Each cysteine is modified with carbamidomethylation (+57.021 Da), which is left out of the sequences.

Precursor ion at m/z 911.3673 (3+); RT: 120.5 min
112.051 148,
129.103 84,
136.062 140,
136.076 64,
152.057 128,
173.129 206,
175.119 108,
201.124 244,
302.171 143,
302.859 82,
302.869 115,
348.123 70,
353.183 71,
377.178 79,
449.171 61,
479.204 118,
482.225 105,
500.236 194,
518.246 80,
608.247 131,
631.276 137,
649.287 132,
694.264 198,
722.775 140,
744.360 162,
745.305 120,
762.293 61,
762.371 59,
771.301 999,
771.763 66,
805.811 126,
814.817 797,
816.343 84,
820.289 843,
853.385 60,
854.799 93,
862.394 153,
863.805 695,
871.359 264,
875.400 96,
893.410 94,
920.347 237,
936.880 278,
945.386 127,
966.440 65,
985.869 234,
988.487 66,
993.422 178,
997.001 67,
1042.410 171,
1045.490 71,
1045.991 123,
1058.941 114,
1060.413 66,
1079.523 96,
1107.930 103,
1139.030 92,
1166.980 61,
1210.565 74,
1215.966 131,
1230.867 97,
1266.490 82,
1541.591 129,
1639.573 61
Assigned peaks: 173.129 = a2, 175.119 = y1, 201.124 = b2, 302.171 = b3, 348.123 = int. SEM, 449.171 = int. TSEM, 479.204 = y4, 500.236 = b5-H2O, 518.246 = b5, 608.247 = y5, 631.276 = b6-H2O, 649.287 = b6, 694.264 = y12-H3PO4 2+, 722.775 = y13-H3PO4 2+, 744.360 = b7-H2O, 745.305 = y6, 762.371 = b7, 771.301 = y14-H3PO4 2+, 771.763 = y13 2+, 814.817 = y15-H3PO4 2+, 816.343 = y7, 820.289 = y14 2+, 854.799 = y15-H2O 2+, 863.805 = y15 2+, 871.359 = y16-H3PO4 2+, 875.400 = b8-H2O, 893.410 = b8, 920.347 = y16 2+, 936.880 = y17-H3PO4 2+, 945.386 = y8, 985.869 = y17 2+, 988.487 = b9-H2O, 993.422 = y18-H3PO4 2+, 1042.410 = y18 2+, 1058.941 = y19-H3PO4 2+, 1060.413 = y9, 1107.930 = y19 2+, 1166.980 = y21-H3PO4 2+, 1215.966 = y21 2+, 1266.490 = y22 2+, 1541.591 = y14-H3PO4, 1639.573 = y14
Ranking:
1. SLTSEMLMLSPGS[+79.9663]EEDEAHEGCSR	99%
Modifications: phosphorylation on S13
Chemical formula: C105H171N30O47PS3
Precursor mass error: -0.4 ppm
Explained intensity: 80%
Cleavages seen: 16 of 23
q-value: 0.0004
Protein match: Synaptotagmin-7 (SYT7, O43581)
Organism: Homo sapiens

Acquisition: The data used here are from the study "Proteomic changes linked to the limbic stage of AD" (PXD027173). Origin (species): Homo sapiens. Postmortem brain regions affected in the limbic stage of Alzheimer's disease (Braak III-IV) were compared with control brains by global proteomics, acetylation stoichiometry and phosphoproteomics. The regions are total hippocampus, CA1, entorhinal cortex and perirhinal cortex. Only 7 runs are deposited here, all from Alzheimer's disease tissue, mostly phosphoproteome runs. Sample details: material: brain tissue, entorhinal cortex; clinical group: Alzheimer's disease (Braak stage III-IV); extract: Fe(III)-IMAC phosphopeptide enrichment. The protease here was trypsin. Recorded with HCD fragmentation (instrument: Q Exactive HF).